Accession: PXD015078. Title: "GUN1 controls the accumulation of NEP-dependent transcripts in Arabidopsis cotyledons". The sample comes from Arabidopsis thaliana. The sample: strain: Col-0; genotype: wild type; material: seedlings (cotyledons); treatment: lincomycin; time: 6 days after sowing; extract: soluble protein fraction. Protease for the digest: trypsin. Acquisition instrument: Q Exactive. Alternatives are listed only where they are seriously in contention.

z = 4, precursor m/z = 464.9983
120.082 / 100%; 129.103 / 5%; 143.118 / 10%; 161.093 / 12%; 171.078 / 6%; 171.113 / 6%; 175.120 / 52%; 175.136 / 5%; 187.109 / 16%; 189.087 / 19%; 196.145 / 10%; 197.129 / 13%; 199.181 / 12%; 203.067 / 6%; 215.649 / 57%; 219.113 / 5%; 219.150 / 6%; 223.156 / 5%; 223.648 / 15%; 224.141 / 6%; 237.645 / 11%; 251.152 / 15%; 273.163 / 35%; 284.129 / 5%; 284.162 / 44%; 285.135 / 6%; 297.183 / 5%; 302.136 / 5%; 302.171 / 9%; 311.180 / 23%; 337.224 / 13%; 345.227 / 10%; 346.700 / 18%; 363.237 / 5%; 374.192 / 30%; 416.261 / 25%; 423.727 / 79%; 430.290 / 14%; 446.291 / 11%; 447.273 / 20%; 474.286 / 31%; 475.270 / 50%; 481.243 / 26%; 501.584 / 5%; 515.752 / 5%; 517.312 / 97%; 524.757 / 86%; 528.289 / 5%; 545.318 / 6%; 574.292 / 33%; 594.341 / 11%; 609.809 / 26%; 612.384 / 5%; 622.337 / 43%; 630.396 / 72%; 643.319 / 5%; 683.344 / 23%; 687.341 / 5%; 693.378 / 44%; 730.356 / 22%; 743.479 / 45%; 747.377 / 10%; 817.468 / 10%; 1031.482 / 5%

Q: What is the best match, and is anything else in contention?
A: QLLHFAVSDVSDDVRR, 99%

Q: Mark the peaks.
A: 175.12 (y1), 430.29 (y3), 215.65 (y3^2), 545.32 (y4), 273.16 (y4^2), 747.38 (y6), 374.19 (y6^2), 423.73 (y7^2), 481.24 (y8^2), 524.76 (y9^2), 574.29 (y10^2), 609.81 (y11^2), 683.34 (y12^2), 501.58 (y13^3), 528.29 (y4-NH3), 643.32 (y5-NH3), 730.36 (y6-NH3), 1031.48 (y9-NH3), 515.75 (y9-H2O^2), 224.14 (b2-H2O), 337.22 (b3-H2O), 474.29 (b4-H2O), 475.27 (b4-NH3), 237.65 (b4-H2O^2), 622.34 (b5-NH3), 311.18 (b5-H2O^2), 693.38 (b6-NH3), 346.70 (b6-H2O^2), 143.12 (int AV-CO), 171.11 (int AV), 187.11 (int VS), 203.07 (int SD), 219.11 (int FA), 223.16 (int LH-CO), 251.15 (int LH), 285.14 (int HF), 302.14 (int VSD), 120.08 (imm F)

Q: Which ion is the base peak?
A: m/z 120.082 is due to imm F, that is, the immonium ion of phenylalanine.

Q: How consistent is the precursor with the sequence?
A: The error is +5.4 ppm, given a calculated m/z of 464.9958.

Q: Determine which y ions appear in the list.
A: y1, y3, y4, y6, y7, y8, y9, y10, y11, y12 and y13.